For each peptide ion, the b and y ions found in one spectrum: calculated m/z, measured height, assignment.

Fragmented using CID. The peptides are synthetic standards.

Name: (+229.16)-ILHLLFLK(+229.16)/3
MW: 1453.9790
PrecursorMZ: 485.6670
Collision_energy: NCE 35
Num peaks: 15
297.202 34 b3++
318.718 2 y3++
353.744 67 b4++
375.260 3 y4++
376.276 35 y1
410.286 100 b5++
431.802 4 y5++
456.338 5 b2
489.360 4 y2
540.363 15 b7++
593.397 27 b3
636.428 62 y3
706.481 6 b4
749.512 17 y4
819.565 2 b5

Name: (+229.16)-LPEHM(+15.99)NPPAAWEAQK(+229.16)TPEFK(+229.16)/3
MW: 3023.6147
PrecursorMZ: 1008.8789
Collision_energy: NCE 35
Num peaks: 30
343.254 31 b1
376.276 8 y1
523.344 23 y2
569.350 15 b3
604.376 8 y6++
652.387 8 y3
668.405 8 y7++
703.924 46 y8++
706.409 15 b4
749.440 77 y4
768.445 15 y9++
850.487 38 y5
853.444 15 b5
861.485 23 y10++
897.004 15 y11++
967.487 31 b6
981.048 23 y13++
1029.575 100 y14++
1086.596 54 y15++
1088.075 23 b15++
1138.599 38 b16++
1160.114 8 y16++
1207.745 15 y6
1228.643 23 y17++
1251.646 31 b18++
1325.180 15 b19++
1341.691 69 y19++
1406.841 8 y8
1535.883 8 y9
1618.789 8 b12

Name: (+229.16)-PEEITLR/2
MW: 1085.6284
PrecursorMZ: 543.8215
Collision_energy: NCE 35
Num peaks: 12
175.119 30 y1
288.203 8 y2
327.223 2 b1
389.251 7 y3
456.266 53 b2
502.335 88 y4
585.308 100 b3
631.377 52 y5
698.392 47 b4
760.420 10 y6
799.440 83 b5
912.524 60 b6

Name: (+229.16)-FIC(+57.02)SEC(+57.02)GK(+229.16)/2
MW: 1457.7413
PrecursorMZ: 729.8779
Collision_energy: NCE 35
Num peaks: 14
376.276 15 y1
377.239 72 b1
433.297 19 y2
490.323 43 b2
593.328 56 y3
650.353 32 b3
722.370 13 y4
737.385 8 b4
809.402 56 y5
866.428 36 b5
969.433 100 y6
1026.459 14 b6
1082.517 78 y7
1083.480 38 b7

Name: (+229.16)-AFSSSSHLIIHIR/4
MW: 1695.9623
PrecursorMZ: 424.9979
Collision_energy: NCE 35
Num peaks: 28
175.119 37 y1
213.135 21 y3++
288.203 37 y2
301.207 32 b1
326.219 11 y5++
330.207 21 y8+++
359.217 26 y9+++
382.761 32 y6++
388.228 47 y10+++
417.239 42 y11+++
448.276 53 b2
451.290 42 y7++
466.261 26 y12+++
467.235 11 b7++
470.596 21 b11+++
494.806 74 y8++
508.291 11 b12+++
523.777 32 b8++
535.308 42 b3
538.346 100 y4
580.319 37 b9++
581.838 74 y10++
622.340 16 b4
625.354 16 y11++
636.861 21 b10++
651.430 21 y5
709.372 5 b5
764.514 11 y6